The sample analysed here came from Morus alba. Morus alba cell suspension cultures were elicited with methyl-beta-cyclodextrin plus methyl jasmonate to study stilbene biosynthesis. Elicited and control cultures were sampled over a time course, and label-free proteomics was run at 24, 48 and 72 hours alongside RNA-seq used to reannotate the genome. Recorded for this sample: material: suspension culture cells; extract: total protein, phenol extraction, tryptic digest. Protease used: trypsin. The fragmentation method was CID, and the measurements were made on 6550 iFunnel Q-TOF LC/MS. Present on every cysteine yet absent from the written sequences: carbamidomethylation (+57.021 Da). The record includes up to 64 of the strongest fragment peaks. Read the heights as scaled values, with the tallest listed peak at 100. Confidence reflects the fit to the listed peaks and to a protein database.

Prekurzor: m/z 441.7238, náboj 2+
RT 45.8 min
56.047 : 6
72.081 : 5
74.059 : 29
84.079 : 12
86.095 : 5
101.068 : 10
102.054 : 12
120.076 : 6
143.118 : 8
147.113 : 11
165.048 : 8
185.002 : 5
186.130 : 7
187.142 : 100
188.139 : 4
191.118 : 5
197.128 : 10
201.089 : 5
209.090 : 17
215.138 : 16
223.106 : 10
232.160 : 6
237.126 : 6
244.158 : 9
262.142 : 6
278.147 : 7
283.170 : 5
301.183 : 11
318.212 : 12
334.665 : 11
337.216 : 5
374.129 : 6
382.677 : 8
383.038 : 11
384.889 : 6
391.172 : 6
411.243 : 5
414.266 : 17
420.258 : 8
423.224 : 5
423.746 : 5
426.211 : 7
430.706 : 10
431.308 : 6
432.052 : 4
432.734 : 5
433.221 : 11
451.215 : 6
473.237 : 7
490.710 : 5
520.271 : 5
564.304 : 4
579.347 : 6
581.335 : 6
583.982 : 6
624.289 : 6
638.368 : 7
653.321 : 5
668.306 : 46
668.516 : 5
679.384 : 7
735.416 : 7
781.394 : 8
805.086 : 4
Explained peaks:
- y1 +K, 147.113
- y5, 668.306
- y6 +L, 781.394
- b2 +TL, 215.138
- b2-H2O, 197.128
- a1, 74.059
- a2, 187.142
- a3, 301.183
- immonium K-NH3, 84.079
- immonium L/I, 86.095
- immonium E, 102.054
Proposed peptides:
  TLNFEMK	likely, 80%
  anything else	unlikely, 20%
Observed mass: 881.433 Da